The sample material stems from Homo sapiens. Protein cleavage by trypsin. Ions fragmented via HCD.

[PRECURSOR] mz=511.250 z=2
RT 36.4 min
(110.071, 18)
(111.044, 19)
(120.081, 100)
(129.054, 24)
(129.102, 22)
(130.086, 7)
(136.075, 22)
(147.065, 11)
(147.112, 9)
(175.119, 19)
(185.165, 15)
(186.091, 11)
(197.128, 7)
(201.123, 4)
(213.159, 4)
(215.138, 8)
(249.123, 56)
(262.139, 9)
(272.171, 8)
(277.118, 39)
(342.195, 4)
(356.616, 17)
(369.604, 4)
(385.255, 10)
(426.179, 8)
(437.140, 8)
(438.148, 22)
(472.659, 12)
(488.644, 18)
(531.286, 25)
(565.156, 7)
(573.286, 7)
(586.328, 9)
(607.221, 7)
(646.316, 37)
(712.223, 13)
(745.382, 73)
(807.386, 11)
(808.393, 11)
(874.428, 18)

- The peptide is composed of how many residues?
  Residues: 8.

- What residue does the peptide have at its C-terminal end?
  R (arginine).

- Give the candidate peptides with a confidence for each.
  FQ[Deamidated]VDENIR 99%

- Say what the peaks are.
  - 120.081: F immonium
- 175.119: y1
- 249.123: a2
- 277.118: b2
- 531.286: y4
- 646.316: y5
- 745.382: y6
- 874.428: y7

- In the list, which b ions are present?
  b2.